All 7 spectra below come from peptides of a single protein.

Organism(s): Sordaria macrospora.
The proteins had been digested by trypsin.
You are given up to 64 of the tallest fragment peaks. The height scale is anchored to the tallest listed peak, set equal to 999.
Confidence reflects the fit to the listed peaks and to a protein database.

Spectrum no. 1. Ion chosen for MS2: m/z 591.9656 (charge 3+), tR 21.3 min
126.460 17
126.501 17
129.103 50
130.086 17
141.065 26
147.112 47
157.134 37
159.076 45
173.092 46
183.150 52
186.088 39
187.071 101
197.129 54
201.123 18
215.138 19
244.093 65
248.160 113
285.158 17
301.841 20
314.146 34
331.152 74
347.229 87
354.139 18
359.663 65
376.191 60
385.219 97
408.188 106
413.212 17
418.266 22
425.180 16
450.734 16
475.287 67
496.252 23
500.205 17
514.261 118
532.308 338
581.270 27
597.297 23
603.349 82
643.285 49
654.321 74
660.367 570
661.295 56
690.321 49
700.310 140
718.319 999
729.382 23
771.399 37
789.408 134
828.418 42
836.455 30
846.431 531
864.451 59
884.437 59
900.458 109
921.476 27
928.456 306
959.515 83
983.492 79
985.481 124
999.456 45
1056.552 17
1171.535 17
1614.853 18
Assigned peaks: y1-H2O 129.10, y1-NH3 130.09, y1 147.11, GE-CO internal 159.08, GAG internal 186.09, GE internal 187.07, y4-NH3^2+ 201.12, GEG internal 244.09, y2 248.16, GGAV internal 285.16, b5^2+ 331.15, y3 347.23, b6^2+ 359.66, b3 385.22, b7^2+ 408.19, y4 418.27, y5 475.29, b4-H2O 496.25, b4 514.26, y6 532.31, b5-CH4SO 597.30, y7 603.35, b5-H2O 643.29, b6-CH4SO 654.32, y8 660.37, b5 661.30, a6 690.32, b6-H2O 700.31, b6 718.32, y9-H2O 771.40, y9 789.41, y10-H2O 828.42, y10 846.43, b8-CH4SO 864.45, a8 900.46, b9-CH4SO 921.48, b8 928.46, y11 959.52, b9 985.48, b11 1171.54
First choice: RVEEM(+15.99)GPLGEGAGGAVTK
P(correct): 99%

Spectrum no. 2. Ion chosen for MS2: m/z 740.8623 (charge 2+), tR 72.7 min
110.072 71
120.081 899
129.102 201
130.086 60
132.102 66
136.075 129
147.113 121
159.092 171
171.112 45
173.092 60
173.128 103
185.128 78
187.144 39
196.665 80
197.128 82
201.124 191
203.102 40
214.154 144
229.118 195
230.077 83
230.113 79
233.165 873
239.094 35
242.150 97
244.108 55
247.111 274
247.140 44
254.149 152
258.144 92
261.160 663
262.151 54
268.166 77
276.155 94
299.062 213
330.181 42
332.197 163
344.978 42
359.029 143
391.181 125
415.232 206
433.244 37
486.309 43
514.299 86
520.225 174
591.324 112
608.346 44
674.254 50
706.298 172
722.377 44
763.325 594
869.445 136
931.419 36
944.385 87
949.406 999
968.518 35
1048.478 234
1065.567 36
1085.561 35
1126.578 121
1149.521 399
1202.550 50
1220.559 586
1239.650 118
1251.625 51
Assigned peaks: Imm-F 120.08, y1-H2O 129.10, y1-NH3 130.09, y1 147.11, Imm-W 159.09, AT internal 173.09, TV-CO internal 173.13, LA internal 185.13, TV internal 201.12, a2 233.17, WG internal 244.11, y2-H2O 258.14, b2 261.16, y2 276.16, b3 332.20, y3 391.18, b4-H2O 415.23, b4 433.24, b5-H2O 514.30, y4 520.23, y5 706.30, y6 763.33, y7 949.41, y8 1048.48, y9 1149.52, y10-H2O 1202.55, y10 1220.56
First choice: FLATVWGWEDEK
P(correct): 99%

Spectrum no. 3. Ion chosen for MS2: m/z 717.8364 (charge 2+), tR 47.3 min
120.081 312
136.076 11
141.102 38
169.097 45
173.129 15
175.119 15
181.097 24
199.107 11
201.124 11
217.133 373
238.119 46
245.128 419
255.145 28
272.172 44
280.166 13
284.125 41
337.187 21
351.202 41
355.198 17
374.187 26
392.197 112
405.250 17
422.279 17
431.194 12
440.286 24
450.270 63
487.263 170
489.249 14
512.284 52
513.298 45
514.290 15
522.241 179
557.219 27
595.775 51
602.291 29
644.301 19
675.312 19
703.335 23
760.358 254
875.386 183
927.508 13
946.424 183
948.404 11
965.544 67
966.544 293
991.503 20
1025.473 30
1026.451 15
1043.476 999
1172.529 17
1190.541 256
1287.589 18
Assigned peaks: Imm-F 120.08, PA-CO internal 141.10, PA internal 169.10, y1 175.12, a2 217.13, b2 245.13, y2-NH3 255.15, y2 272.17, PAD internal 284.13, b3-H2O 374.19, b3 392.20, FPAD internal 431.19, y4 487.26, b4 489.25, y10^2+ 522.24, PADGTD internal 557.22, y11^2+ 595.78, y5 602.29, y12^2+ 644.30, b6 675.31, y6 703.34, y7 760.36, y8 875.39, y9 946.42, b9 948.40, y10-H2O 1025.47, y10-NH3 1026.45, y10 1043.48, y11-H2O 1172.53, y11 1190.54, y12 1287.59
First choice: FPFPADGTDSQPR
P(correct): 99%

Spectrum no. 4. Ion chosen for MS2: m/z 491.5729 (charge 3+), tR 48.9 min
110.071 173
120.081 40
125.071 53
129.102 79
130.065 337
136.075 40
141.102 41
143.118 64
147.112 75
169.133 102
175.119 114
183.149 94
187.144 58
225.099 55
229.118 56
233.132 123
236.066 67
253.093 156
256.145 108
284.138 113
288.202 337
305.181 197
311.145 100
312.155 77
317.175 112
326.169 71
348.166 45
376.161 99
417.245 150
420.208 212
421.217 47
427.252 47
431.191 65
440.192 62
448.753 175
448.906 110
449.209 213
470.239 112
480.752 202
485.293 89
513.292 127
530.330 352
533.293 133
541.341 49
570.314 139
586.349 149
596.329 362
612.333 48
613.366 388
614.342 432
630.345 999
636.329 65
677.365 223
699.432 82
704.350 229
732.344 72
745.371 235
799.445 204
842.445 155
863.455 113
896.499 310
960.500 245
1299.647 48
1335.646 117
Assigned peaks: Imm-H 110.07, y1 175.12, a2 233.13, y2 288.20, b3-CH4SO 312.16, y3 417.25, y7-CH4SO^2+ 448.75, prec-CH4SO^3+ 470.24, y7^2+ 480.75, y4 530.33, y5-CH4SO 613.37, y5 677.37, b6-CH4SO 732.34, y6-CH4SO 799.45, y7-CH4SO 896.50, y7 960.50
First choice: M(+15.99)LDHPWM(+15.99)LEIR
P(correct): 99%
Likely also present: GRIWTIDPIDGTK [z=3] - y1 147.11, y3 305.18, y4 420.21, b4 513.29, y5 533.29, b5 614.34, y6 630.35, y7 745.37

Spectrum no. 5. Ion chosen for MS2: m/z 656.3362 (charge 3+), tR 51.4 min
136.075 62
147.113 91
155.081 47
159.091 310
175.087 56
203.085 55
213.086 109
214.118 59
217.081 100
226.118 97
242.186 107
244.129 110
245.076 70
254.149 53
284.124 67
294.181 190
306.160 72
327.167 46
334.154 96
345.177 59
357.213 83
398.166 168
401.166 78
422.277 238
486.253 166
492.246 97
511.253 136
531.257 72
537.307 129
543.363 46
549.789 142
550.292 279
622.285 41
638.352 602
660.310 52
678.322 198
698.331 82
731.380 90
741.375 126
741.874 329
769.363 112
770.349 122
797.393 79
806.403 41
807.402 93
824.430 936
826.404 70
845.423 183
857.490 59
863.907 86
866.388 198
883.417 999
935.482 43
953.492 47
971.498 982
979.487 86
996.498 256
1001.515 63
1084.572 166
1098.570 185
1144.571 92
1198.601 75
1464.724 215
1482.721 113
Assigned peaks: y1 147.11, Imm-W 159.09, PD internal 213.09, TD internal 217.08, b2 242.19, KD internal 244.13, DE internal 245.08, PDA internal 284.12, y2 294.18, FW-CO internal 306.16, TDK-H2O internal 327.17, FW internal 334.15, TDK internal 345.18, b3 357.21, PDAN internal 398.17, y3 422.28, b4 486.25, TDKF internal 492.25, PDANI internal 511.25, WTDK internal 531.26, y4 537.31, y5 638.35, b6 698.33, y12^2+ 741.38, y6-NH3 807.40, y6 824.43, b8-NH3 866.39, b8 883.42, y7-H2O 953.49, y7 971.50, b9 996.50, y8 1084.57, y12-NH3 1464.72
First choice: LKDEPDANIFWTDKFK
P(correct): 99%
Likely also present: VNPGVNWGELAR [z=2] - b2 214.12, y6 731.38, y7 845.42, y9 1001.52, y10 1098.57

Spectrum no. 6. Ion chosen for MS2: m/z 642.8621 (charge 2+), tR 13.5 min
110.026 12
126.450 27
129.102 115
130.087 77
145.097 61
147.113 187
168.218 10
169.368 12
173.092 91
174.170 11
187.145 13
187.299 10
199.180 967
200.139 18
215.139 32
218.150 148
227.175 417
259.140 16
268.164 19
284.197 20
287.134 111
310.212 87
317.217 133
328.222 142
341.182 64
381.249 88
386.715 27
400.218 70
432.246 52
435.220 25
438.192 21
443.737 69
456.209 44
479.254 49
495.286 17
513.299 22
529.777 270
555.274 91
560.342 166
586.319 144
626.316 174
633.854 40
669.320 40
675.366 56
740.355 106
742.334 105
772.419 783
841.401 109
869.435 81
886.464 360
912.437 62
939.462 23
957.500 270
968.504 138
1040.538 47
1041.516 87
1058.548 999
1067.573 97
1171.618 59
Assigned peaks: y1-H2O 129.10, y1-NH3 130.09, TA-CO internal 145.10, y1 147.11, TA internal 173.09, IT-CO internal 187.15, a2 199.18, y2-H2O 200.14, IT internal 215.14, y2 218.15, b2 227.18, TAN internal 287.13, b3-H2O 310.21, y3 317.22, b3 328.22, PDK internal 341.18, b4-H2O 381.25, y7^2+ 386.72, ITAN internal 400.22, y4 432.25, y8-NH3^2+ 435.22, y8^2+ 443.74, PDKD internal 456.21, y9^2+ 479.25, b5 513.30, y10^2+ 529.78, PDKDV internal 555.27, y5 560.34, y11^2+ 586.32, PDKDVA internal 626.32, prec-H2O^2+ 633.85, y6 675.37, y7 772.42, y8-NH3 869.44, y8 886.46, y9 957.50, b9 968.50, y10-H2O 1040.54, y10-NH3 1041.52, y10 1058.55, b10 1067.57
First choice: IITANPDKDVAK
P(correct): 99%

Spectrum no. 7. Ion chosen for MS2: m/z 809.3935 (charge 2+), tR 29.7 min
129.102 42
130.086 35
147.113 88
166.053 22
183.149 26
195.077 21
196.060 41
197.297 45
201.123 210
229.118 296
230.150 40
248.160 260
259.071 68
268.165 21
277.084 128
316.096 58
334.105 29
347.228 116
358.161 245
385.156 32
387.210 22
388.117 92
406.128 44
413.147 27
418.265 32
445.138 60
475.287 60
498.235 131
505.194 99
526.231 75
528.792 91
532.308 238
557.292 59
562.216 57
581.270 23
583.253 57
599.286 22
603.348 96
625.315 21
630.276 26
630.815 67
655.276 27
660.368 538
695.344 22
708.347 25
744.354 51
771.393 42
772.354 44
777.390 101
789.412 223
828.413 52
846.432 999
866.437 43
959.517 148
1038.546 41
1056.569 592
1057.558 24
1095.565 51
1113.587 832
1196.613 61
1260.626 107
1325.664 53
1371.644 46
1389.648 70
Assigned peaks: y1-H2O 129.10, y1-NH3 130.09, y1 147.11, a2 201.12, b2 229.12, y2-H2O 230.15, y2 248.16, GPL internal 268.17, EM(+15.99) internal 277.08, EM(+15.99)G-H2O internal 316.10, EM(+15.99)G internal 334.11, y3 347.23, b3 358.16, EEM(+15.99)-H2O internal 388.12, EEM(+15.99) internal 406.13, y4 418.27, y5 475.29, b4 505.19, y12^2+ 528.79, y6 532.31, y13^2+ 557.29, b5 562.22, y7 603.35, y14^2+ 630.82, y8 660.37, y15^2+ 695.34, a7 744.35, y9-H2O 771.39, b7 772.35, prec-CH4SO^2+ 777.39, y9 789.41, y10-H2O 828.41, y10 846.43, y11 959.52, y12-H2O 1038.55, y12 1056.57, y13-H2O 1095.57, y13 1113.59, y14 1260.63, y15-CH4SO 1325.66, y15-H2O 1371.64
First choice: VEEM(+15.99)GPLGEGAGGAVTK
P(correct): 99%

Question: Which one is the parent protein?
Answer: MEK1 (mek1, A0A8S8ZES9).

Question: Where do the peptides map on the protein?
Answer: RVEEMGPLGEGAGGAVTK (220-237), VEEMGPLGEGAGGAVTK (221-237), IITANPDKDVAK (251-262), FPFPADGTDSQPR (420-432), LKDEPDANIFWTDKFK (450-465), MLDHPWMLEIR (485-495), FLATVWGWEDEK (504-515).

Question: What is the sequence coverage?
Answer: Sequence coverage: 82/519 residues, 16%.